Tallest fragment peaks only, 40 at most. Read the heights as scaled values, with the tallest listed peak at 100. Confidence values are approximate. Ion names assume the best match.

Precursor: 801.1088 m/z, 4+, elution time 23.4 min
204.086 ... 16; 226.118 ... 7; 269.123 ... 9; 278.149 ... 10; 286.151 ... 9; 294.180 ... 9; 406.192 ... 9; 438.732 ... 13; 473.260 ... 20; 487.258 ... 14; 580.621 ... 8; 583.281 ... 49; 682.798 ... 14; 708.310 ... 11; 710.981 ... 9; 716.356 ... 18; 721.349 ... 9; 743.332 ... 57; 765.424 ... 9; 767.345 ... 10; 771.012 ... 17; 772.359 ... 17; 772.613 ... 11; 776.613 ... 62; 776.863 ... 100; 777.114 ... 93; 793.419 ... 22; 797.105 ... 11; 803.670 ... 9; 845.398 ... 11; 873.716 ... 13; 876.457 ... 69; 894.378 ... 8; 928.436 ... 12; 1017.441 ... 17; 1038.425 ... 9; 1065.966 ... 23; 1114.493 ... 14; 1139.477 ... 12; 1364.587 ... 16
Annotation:
406.192 → y4
708.310 → y8
894.378 → y10 +GE
1038.425 → y12 +GS
1139.477 → y13 +T
1364.587 → y15 +PQ
682.798 → y15++
1017.441 → y21++
1065.966 → y22++ +P
710.981 → y22+++
1114.493 → y23++ +P
743.332 → y23+++
803.670 → y24+++ +T[Phospho]
873.716 → y26+++ +PL
286.151 → b2 +ER
583.281 → b5 +PAE
793.419 → b7 +PL
269.123 → b2-NH3
876.457 → b8-H3PO4
438.732 → b8-H3PO4++
487.258 → b9-H3PO4++
765.424 → a7
776.613 → precursor-H3PO4++++
226.118 → internal-QP
776.863 → precursor-H3PO4++++ iso1
777.114 → precursor-H3PO4++++ iso2
Possible sequences:
1. ERPAEPLT[Phospho]PPPSYGHQPQTGSGESSGASGDK [probable, 90%]
Mods: phosphorylation on T8
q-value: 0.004
Observed mass: 3200.406 Da

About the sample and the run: Peptides were produced with trypsin as the protease. Fragmentation method: HCD.